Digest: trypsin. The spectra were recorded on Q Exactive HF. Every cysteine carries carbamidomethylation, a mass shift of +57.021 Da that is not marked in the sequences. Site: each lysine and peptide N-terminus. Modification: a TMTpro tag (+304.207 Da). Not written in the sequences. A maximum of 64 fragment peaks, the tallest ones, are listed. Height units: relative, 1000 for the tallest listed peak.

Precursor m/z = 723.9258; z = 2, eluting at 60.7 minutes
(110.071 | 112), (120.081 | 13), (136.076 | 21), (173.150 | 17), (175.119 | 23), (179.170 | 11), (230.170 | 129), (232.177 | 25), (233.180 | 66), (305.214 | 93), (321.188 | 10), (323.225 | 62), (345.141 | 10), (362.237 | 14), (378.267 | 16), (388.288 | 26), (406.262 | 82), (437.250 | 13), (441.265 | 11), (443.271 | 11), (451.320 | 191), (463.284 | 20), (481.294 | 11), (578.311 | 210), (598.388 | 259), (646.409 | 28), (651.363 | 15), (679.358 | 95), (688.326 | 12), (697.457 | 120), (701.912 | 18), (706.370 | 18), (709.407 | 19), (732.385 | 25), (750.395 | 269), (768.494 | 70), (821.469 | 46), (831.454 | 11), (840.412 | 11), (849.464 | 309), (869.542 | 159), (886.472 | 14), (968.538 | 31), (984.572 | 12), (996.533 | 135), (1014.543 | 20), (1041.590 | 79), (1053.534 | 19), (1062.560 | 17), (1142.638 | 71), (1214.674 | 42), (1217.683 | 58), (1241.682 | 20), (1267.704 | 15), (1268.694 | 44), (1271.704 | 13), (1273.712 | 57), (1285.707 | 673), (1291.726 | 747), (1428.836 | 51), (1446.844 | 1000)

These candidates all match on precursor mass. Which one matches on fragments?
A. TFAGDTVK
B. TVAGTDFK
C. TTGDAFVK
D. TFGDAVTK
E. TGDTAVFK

E.

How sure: almost certain, 99%
Fragment assignments:
120.081 → imm F
305.214 → cleaved tag
345.141 → int GDTA
378.267 → a1
406.262 → b1
451.320 → y1
463.284 → b2
578.311 → b3
598.388 → y2
651.363 → a4
679.358 → b4
697.457 → y3
732.385 → b5-H2O
750.395 → b5
768.494 → y4
821.469 → a6
831.454 → b6-H2O
849.464 → b6
869.542 → y5
968.538 → a7
984.572 → y6
996.533 → b7
1041.590 → y7
1446.844 → parent